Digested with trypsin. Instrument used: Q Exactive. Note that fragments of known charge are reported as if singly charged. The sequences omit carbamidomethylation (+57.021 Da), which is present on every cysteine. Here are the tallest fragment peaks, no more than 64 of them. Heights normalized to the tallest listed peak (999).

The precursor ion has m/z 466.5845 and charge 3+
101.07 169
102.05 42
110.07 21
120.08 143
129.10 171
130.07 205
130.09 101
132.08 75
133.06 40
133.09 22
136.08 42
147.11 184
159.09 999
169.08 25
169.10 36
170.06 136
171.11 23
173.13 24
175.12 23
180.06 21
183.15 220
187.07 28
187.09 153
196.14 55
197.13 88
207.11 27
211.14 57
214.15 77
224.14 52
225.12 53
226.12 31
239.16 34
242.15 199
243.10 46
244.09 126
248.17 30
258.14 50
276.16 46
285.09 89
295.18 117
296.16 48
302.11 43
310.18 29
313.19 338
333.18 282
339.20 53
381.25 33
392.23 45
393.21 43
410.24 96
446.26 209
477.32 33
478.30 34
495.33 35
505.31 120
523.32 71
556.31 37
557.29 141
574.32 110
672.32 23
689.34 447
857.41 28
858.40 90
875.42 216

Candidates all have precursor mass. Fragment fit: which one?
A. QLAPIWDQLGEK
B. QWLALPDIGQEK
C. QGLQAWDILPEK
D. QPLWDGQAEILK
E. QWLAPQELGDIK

A: QLAPIWDQLGEK.

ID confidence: 99%
Interpreted peaks:
y1 147.11
y2 276.16
y3 333.18
y4 446.26
y5 574.32
y6 689.34
y7 875.42
b2 242.15
b3 313.19
b4 410.24
b5 523.32
y1-H2O 129.10
y1-NH3 130.09
y2-H2O 258.14
y5-H2O 556.31
y5-NH3 557.29
y6-NH3 672.32
y7-H2O 857.41
y7-NH3 858.40
b2-H2O 224.14
b2-NH3 225.12
b3-H2O 295.18
b4-H2O 392.23
b4-NH3 393.21
b5-H2O 505.31
a1 101.07
a2 214.15
a5 495.33
int AP 169.10
int LG 171.11
int PI-CO 183.15
int GE 187.07
int PI 211.14
int DQ 244.09
int WD 302.11
imm(E) 102.05
imm(W) 159.09